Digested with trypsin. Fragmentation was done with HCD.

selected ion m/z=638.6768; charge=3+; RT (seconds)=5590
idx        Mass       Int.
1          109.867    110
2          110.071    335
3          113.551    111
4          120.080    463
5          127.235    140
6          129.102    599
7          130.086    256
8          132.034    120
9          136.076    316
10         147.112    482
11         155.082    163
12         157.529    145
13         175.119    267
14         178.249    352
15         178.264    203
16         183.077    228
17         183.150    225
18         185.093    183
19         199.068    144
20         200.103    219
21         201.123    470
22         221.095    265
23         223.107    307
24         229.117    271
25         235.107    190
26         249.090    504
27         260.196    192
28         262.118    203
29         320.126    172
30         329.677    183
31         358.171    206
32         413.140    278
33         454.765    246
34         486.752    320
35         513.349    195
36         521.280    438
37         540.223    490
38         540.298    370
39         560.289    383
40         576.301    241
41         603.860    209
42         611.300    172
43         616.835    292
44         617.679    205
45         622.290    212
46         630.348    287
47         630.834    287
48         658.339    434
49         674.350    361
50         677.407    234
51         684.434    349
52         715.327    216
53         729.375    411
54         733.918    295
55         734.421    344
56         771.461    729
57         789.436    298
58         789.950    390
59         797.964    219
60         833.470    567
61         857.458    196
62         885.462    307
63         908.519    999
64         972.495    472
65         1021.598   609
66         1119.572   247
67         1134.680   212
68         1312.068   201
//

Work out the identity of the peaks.
y1 +K 147.112
y2 +L 260.196
y6 684.434
y7 +S 771.461
y8 +H 908.519
y8^2 454.765
y9 +I 1021.598
y10 +I 1134.680
y13^2 +NFA 733.918
y14^2 +Q 797.964
y15^2 +A 833.470
b2 +M[Oxidation]T 249.090
b3 +A 320.126
y1-18 129.102
y1-17 130.086
y14-17^2 789.436
b2-64 185.093
a2 221.095
Imm-H 110.071
Imm-F 120.080
y13^2 isotope 734.421

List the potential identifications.
M[Oxidation]TAQNFAIIHSPIDVLK, probability 0.99

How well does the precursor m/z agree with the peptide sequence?
That is an error of +0.3 ppm, since the calculated m/z is 638.6766.